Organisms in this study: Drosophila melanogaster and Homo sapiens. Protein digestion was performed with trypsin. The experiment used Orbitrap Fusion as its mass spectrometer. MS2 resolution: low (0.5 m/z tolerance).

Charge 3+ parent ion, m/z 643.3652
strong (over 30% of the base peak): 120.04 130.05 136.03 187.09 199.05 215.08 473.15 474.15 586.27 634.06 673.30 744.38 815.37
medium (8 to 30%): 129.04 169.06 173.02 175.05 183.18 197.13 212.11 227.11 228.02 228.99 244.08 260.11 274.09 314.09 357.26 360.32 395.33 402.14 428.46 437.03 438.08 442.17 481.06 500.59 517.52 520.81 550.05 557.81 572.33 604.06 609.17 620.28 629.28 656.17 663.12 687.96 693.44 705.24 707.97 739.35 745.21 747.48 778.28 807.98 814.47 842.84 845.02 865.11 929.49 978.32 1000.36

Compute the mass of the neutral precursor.
Neutral mass = 3 × (m/z − 1.00728) = 1927.074 Da.

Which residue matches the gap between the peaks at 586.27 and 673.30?
The distance between the peaks is 87.03, which fits the residue mass of serine (S), 87.03.

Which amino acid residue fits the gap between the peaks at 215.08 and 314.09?
The spacing of 99.01 matches valine (V), whose residue mass is 99.07.

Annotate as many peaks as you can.
175.05 (y1); 187.09 (a2); 215.08 (b2); 274.09 (y2); 314.09 (b3); 402.14 (y3); 442.17 (b4); 473.15 (y4); 500.59 (b9^2); 586.27 (y5); 673.30 (y6); 693.44 (y13^2); 739.35 (b7-H2O); 744.38 (y7); 745.21 (y7 iso1); 807.98 (y15^2); 815.37 (y8); 1000.36 (b9)

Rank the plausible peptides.
TLVQTTIDQLAASLAQVR, firm

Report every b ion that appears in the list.
b2, b3, b4 and b9.

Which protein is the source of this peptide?
Muscle-specific protein 300 kDa (Msp300, M9MRD1, Drosophila melanogaster), residues 8060 to 8077.

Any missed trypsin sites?
No, none.

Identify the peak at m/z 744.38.
At m/z 744.38 the ion is y7, which denotes the last 7 residues (ASLAQVR), charge 1+.